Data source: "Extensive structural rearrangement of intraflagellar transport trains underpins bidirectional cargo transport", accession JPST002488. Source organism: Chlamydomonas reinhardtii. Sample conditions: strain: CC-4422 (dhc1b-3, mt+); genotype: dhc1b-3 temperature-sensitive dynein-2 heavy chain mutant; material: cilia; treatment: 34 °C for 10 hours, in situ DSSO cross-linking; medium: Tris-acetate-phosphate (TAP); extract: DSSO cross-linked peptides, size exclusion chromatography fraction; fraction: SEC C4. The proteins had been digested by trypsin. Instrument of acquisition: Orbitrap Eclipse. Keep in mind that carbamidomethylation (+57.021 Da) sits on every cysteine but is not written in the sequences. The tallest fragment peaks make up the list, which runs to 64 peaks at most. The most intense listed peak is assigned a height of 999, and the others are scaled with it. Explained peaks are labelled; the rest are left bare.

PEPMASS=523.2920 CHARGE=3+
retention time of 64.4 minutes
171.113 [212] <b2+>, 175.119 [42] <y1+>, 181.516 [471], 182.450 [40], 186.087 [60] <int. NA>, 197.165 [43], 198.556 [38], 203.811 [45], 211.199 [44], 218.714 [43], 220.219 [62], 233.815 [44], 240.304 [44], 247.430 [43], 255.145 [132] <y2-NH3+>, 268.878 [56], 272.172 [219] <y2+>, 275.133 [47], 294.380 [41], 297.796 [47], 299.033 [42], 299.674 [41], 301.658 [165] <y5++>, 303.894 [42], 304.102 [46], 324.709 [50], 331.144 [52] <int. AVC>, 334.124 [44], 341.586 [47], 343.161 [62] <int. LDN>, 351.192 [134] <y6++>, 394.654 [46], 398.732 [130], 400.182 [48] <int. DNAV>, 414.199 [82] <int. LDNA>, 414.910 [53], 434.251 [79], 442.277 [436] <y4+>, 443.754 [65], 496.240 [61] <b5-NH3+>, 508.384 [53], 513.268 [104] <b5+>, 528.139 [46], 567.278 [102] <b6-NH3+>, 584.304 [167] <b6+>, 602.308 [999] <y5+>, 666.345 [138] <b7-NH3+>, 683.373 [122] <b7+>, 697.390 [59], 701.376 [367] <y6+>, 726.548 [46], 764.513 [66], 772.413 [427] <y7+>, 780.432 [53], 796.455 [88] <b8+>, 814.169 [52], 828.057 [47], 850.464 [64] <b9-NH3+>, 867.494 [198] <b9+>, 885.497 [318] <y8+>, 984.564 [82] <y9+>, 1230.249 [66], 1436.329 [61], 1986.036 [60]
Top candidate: AVLDNAVLAVCGLPR
Conf.: 99%
Formula: C68H118N20O20S
Monoisotopic mass: 1566.8552 Da
Mass error: -0.7 ppm
Intensity explained: 67%
Backbone bonds with an ion: 10 of 14
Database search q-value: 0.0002
Observed mass: 1566.854 Da
Order not shown by the fragments: A1-V2, L3-N5, G12-L13